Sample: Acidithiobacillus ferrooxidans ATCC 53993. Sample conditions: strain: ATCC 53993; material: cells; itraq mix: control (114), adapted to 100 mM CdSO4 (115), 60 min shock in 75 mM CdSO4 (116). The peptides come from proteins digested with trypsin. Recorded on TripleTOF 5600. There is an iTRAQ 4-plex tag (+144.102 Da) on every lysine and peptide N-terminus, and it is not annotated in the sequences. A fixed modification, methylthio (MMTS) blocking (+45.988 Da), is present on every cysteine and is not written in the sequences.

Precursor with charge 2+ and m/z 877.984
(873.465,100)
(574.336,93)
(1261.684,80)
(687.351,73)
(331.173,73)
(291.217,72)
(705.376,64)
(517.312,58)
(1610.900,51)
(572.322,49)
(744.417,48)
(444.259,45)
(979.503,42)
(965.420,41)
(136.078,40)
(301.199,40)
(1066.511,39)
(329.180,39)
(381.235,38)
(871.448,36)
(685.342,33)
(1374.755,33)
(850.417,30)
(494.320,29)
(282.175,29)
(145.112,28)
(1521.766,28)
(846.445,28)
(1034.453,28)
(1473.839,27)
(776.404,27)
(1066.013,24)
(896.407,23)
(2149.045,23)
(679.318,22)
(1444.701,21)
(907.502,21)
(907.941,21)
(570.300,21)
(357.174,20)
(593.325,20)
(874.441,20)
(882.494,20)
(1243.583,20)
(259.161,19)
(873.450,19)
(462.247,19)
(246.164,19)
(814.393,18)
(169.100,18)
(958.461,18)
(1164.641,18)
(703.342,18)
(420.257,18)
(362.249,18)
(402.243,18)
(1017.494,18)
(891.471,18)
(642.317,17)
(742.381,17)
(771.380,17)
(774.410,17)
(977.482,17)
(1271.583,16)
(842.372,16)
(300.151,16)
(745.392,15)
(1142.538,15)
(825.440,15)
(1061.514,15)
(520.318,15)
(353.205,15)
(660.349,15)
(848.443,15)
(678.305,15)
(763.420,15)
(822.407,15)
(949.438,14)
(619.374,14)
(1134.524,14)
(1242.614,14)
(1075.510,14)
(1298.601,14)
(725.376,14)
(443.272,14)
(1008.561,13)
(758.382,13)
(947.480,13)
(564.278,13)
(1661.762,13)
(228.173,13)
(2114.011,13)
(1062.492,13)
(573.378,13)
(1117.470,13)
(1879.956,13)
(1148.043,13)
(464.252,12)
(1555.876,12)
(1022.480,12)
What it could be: {"HVLPAWYGLGSALAR": "90%"}
Elemental formula: C80[13C]3H127N22[15N]O19; Bond coverage: 6 of 14; Organism: Acidithiobacillus ferrooxidans; Neutral mass: 1753.953 Da; Residues whose order the peaks leave open: P4-W6, Y7-L9, S11-R15
What each peak is:
y6 574.336
y12 1261.684
y5 517.312
Y immonium 136.078
b2 381.235
y13 1374.755
b3 494.320
y14 1473.839
y9 907.502